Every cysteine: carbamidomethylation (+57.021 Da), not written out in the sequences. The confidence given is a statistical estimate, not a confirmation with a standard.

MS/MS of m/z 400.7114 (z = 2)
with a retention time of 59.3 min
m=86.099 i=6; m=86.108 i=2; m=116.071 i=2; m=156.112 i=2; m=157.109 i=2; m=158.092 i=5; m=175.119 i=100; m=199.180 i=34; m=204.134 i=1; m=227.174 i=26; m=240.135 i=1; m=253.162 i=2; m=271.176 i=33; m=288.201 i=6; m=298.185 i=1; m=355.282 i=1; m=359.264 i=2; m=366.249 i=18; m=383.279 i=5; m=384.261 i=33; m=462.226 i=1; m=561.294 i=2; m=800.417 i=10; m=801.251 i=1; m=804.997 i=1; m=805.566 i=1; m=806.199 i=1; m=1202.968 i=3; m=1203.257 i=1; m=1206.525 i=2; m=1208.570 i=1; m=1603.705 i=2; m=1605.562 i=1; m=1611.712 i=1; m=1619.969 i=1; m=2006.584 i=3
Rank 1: [Gln->pyro-Glu]-QKVEEGK 90%
Elemental formula: C34H57N9O13 | Mass error: +0.8 ppm | Explained intensity: 5% | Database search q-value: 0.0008 | From protein: DNA-binding protein HU (hup, O25506) | Taxon: Helicobacter pylori | Observed mass: 799.408 Da | Stretches of unproven order: Q1-K2, G6-K7
Fragment matches: {"204.134": "y2", "462.226": "y4", "561.294": "y5", "240.135": "b2", "800.417": "prec"}

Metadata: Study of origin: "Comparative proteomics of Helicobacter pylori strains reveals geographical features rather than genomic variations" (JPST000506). The sample: organism: Helicobacter pylori. Peptides were produced with trypsin as the protease.